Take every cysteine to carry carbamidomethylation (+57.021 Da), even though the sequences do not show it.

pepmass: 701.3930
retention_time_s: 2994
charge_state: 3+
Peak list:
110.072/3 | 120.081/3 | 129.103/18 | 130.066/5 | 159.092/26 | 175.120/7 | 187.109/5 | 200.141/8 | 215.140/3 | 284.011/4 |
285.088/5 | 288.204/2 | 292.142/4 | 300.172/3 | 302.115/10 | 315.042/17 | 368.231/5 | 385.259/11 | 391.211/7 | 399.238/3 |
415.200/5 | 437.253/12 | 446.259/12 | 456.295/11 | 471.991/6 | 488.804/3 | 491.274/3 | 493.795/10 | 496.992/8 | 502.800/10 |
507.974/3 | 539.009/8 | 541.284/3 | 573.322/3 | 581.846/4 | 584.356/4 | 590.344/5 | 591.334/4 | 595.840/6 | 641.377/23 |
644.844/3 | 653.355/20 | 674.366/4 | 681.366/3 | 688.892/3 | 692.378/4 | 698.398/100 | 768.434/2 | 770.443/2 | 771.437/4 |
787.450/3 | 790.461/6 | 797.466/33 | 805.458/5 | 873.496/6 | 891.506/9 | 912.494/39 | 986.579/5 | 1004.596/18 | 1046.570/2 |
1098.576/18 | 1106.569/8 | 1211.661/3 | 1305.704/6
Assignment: KAPGHVSLTLWDVGGQAPLR (99%)
Modified residues: none | Formula: C95H152N28O26 | Theoretical neutral mass: 2101.1433 Da | Explained intensity: 79% | From protein: ADP-ribosylation factor-like protein 11 (ARL11, Q969Q4) | Taxon: Homo sapiens | Measured neutral mass: 2101.157 Da | Stretches of unproven order: K1-A2, P3-H5, S7-L8
Matched peaks:
* 175.120 = y1
* 288.204 = y2
* 385.259 = y3
* 456.295 = y4
* 584.356 = y5
* 641.377 = y6
* 698.398 = y7
* 797.466 = y8
* 399.238 = y8^2
* 912.494 = y9
* 1098.576 = y10
* 1211.661 = y11
* 200.141 = b2
* 491.274 = b5
* 590.344 = b6
* 790.461 = b8
* 891.506 = b9
* 446.259 = b9^2
* 1004.596 = b10
* 502.800 = b10^2
* 595.840 = b11^2
* 1305.704 = b12
* 653.355 = b12^2
* 368.231 = y3-NH3
* 681.366 = y7-NH3
* 573.322 = b6-NH3
* 873.496 = b9-H2O
* 437.253 = b9-H2O^2
* 986.579 = b10-H2O
* 493.795 = b10-H2O^2
* 644.844 = b12-NH3^2
* 187.109 = int(VS)
* 215.140 = int(LT)
* 292.142 = int(PGH)
* 300.172 = int(LW)
* 302.115 = int(WD)
* 391.211 = int(PGHV)
* 415.200 = int(LWD)
* 110.072 = immonium H
* 159.092 = immonium W

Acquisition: Sample species: Homo sapiens. Ions fragmented via HCD.